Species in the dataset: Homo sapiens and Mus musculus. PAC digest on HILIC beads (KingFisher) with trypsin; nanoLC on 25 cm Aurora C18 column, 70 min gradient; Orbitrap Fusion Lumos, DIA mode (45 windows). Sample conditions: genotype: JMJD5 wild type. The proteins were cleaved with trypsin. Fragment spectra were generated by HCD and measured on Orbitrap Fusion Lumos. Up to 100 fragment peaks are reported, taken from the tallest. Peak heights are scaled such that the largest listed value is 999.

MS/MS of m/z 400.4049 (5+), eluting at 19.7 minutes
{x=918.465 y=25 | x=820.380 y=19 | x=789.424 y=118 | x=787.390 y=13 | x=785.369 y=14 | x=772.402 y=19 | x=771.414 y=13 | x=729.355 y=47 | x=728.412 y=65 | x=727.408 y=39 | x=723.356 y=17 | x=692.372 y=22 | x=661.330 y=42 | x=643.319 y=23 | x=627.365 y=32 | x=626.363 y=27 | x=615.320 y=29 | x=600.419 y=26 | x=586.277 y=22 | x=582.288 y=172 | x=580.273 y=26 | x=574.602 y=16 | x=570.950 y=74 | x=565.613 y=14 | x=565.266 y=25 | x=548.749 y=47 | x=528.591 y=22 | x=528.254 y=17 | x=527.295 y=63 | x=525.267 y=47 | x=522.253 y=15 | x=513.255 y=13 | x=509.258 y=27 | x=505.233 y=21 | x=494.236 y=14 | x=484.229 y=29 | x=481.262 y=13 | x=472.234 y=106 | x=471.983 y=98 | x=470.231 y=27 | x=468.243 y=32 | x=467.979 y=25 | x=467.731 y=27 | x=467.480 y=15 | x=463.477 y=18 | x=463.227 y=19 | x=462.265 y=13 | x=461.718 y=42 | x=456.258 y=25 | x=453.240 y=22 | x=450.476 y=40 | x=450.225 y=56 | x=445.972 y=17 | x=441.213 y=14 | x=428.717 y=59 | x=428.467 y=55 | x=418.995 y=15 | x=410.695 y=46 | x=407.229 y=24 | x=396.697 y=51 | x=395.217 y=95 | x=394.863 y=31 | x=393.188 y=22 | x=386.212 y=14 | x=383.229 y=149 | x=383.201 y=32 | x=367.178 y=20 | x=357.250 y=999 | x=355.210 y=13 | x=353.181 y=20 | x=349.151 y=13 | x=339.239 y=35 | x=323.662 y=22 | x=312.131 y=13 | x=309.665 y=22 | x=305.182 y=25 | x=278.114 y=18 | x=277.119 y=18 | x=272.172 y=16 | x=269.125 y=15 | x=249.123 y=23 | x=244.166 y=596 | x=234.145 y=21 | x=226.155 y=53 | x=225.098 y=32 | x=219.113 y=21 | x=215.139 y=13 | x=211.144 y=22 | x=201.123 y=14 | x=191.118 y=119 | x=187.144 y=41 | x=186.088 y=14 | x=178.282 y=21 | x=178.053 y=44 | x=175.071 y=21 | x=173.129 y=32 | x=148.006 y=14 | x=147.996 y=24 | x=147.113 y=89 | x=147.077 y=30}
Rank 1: LSSHQRSHFEPERPYK - 0.85
Modified residues: none
Chemical formula: C88H132N28O26
Precursor error: +0.7 ppm
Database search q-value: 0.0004
Protein match: Zinc finger protein ZXDC (ZXDC, Q2QGD7)
Location: 283-298
Order not shown by the fragments: L1-S2, Q5-F9, E12-R13, P14-Y15
Annotated peaks: [(789.424, "y6"), (395.217, "y6^2"), (147.113, "y1"), (570.950, "y13^3"), (525.267, "y12^3"), (173.129, "a2"), (147.077, "y2-17^2"), (918.465, "y7"), (407.229, "y3"), (692.372, "y5"), (772.402, "y6-17"), (386.212, "y6-18^2"), (201.123, "b2"), (771.414, "y6-18"), (787.390, "y12^2")]
Another precursor seems to contribute: AGQTITVATHAK (3+), giving y3 355.210, y4 456.258, y5 527.295, y6 626.363, y7 727.408